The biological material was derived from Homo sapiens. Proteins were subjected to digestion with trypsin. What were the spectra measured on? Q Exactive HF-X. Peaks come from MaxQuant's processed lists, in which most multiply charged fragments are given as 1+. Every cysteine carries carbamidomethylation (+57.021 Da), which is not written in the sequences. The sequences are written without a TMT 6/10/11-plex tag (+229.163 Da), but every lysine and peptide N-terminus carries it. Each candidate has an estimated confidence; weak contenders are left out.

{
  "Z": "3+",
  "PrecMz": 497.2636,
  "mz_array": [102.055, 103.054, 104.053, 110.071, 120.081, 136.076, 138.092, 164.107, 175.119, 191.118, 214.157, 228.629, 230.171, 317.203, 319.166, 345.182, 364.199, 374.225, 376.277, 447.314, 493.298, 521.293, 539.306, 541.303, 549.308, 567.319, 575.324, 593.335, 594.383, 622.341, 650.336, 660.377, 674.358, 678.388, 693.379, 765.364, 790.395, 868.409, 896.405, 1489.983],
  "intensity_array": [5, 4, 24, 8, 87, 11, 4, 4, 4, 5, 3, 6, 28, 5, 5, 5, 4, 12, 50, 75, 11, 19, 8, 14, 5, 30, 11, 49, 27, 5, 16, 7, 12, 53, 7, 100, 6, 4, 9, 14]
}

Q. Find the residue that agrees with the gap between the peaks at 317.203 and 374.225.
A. Subtraction gives 57.022, which matches the residue mass of glycine (G) (57.021).

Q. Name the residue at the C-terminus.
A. Lysine [K].

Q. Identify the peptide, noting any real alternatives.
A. SGFEDMFAK [0.99]

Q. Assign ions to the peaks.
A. 102.06 = imm(E); 104.05 = imm(M); 120.08 = imm(F); 230.17 = cleaved tag; 317.20 = b1+; 374.23 = b2+; 376.28 = y1+; 447.31 = y2+; 493.30 = a3+; 521.29 = b3+; 594.38 = y3+; 622.34 = a4+; 650.34 = b4+; 765.36 = b5+; 868.41 = a6+; 896.41 = b6+

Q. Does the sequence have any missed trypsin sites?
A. None were missed.